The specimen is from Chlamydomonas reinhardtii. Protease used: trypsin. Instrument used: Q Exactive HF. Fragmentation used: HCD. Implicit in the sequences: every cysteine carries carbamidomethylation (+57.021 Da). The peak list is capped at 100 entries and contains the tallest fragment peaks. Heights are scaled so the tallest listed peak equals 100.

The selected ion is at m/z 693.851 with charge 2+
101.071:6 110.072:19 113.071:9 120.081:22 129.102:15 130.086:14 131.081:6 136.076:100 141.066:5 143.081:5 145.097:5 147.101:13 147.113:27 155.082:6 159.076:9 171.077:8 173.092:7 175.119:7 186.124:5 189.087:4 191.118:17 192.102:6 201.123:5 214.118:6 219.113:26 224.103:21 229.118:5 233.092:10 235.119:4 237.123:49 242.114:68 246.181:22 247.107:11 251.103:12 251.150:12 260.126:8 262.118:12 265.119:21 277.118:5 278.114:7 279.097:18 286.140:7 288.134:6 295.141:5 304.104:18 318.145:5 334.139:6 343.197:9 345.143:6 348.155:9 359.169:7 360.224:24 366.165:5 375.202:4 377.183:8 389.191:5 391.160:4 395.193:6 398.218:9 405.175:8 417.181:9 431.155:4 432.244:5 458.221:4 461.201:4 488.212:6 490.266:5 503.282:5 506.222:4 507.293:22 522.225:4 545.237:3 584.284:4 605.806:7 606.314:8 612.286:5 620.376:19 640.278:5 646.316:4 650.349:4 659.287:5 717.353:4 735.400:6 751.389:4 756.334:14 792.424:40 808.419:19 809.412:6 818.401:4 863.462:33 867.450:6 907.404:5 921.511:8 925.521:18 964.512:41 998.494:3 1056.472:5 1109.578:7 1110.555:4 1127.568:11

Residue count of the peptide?
Peptide length = 13 residues.

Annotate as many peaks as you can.
* 147.113 = y1 +K
* 246.181 = y2 +V
* 360.224 = y3 +N
* 507.293 = y4 +F
* 620.376 = y5 +I
* 735.400 = y6 +D
* 792.424 = y7 +G
* 863.462 = y8 +A
* 964.512 = y9 +T
* 1127.568 = y10 +Y
* 159.076 = b2 +AS
* 260.126 = b3 +T
* 129.102 = y1-H2O
* 130.086 = y1-NH3
* 343.197 = y3-NH3
* 490.266 = y4-NH3
* 1110.555 = y10-NH3
* 605.806 = y11-H2O 2+
* 141.066 = b2-H2O
* 242.114 = b3-H2O
* 405.175 = b4-H2O
* 506.222 = b5-H2O
* 131.081 = a2
* 145.097 = TA-CO internal
* 155.082 = TA-H2O internal
* 171.077 = ST-H2O internal
* 173.092 = TA internal
* 186.124 = NV-CO internal
* 189.087 = ST internal
* 201.123 = DI-CO internal
* 214.118 = NV internal
* 229.118 = DI internal
* 237.123 = TY-CO internal
* 247.107 = TY-H2O internal
* 262.118 = FN internal
* 265.119 = TY internal
* 286.140 = GDI internal
* 345.143 = TAGD internal
* 348.155 = TYT-H2O internal
* 366.165 = TYT internal
* 375.202 = IFN internal
* 120.081 = imm. F
* 136.076 = imm. Y

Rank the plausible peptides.
ASTYTAGDIFNVK (confident, 99%)

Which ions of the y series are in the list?
y1, y2, y3, y4, y5, y6, y7, y8, y9 and y10.

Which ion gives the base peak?
At m/z 136.076: imm. Y, corresponding to the immonium ion of tyrosine.

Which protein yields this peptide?
Uncharacterized protein (CHLRE_09g392867v5, A0A2K3DCH9), residues 263 to 275; it is shared, with other genes numbering 1.